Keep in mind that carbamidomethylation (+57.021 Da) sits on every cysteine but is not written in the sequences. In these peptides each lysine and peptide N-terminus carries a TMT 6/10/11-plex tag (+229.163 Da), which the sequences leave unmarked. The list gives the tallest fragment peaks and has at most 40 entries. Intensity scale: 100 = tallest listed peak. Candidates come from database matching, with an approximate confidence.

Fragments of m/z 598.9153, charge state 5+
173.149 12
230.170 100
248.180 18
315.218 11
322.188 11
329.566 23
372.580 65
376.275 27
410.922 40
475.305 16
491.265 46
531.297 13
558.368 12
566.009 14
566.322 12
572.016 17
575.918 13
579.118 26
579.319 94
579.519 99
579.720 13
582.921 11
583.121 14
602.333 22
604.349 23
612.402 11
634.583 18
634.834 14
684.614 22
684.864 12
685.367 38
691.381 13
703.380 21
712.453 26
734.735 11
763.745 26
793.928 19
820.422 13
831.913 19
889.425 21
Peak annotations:
- y1 +K, 376.28
- y3 2+ +PR, 315.22
- y4 3+ +K, 329.57
- y5 2+ +E, 558.37
- y5 3+, 372.58
- y6 3+ +D, 410.92
- b3 +SSS, 491.27
- b4 +I, 604.35
- b5 +S, 691.38
- b6 +E, 820.42
- y3-NH3, 612.40
- y10-H3PO4 2+, 793.93
- b12-H3PO4 2+, 831.91
- b13-H3PO4 2+, 889.43
- parent-H3PO4 5+, 579.32
- DEK internal, 602.33
- SEEK internal, 703.38
- intact tag, 230.17
- parent-H3PO4 5+ M+1, 579.52
- parent-H3PO4 5+ M+2, 579.72
Likeliest peptide: SSSISEEKGDS[Phospho]DDEKPRK
Certainty: 99%
Modifications: phosphorylation on S11
Calculated mass: 2989.5417 Da
Share of listed intensity explained: 67%
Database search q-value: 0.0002
Protein match: Apoptotic chromatin condensation inducer in the nucleus (ACIN1, Q9UKV3)
Protein positions: 206-223
Precursor neutral mass: 2989.540 Da
Order taken from the database: S1-S3, E7-D12, P16-R17

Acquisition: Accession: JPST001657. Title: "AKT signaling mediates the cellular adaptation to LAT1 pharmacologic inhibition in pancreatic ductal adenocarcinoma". Source species: Homo sapiens. Proteins were proteolysed with trypsin. Analysis was carried out on Q Exactive.